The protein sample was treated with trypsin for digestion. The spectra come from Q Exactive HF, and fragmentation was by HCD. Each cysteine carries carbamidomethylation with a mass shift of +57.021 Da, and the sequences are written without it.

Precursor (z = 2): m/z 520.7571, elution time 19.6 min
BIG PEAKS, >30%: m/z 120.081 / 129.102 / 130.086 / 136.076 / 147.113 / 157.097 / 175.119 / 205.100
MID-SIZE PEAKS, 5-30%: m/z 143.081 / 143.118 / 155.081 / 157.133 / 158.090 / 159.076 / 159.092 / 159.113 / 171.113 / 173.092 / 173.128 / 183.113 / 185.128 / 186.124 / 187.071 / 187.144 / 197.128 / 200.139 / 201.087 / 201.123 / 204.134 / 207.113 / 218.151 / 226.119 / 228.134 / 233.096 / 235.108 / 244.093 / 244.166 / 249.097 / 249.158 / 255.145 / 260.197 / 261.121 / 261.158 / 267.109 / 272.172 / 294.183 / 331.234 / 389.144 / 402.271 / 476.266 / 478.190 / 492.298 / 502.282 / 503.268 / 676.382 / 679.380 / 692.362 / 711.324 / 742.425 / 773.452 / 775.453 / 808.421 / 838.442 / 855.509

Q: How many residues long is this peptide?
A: The peptide is 9 residues long.

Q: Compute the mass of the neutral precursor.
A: The calculation (m/z − 1.00728) × 2 returns 1039.500 Da.

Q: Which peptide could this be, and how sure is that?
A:
1) TMENYALAK, 0.99

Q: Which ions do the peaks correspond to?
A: 129.10: y_1-H2O+, 136.08: imm. Y, 147.11: y_1+, 205.10: a_2+, 130.09: y_1-NH3+, 808.42: y_7+, 218.15: y_2+, 233.10: b_2+, 200.14: y_2-H2O+, 331.23: y_3+, 201.12: y_2-NH3+, 679.38: y_6+, 402.27: y_4+, 478.19: ENYA internal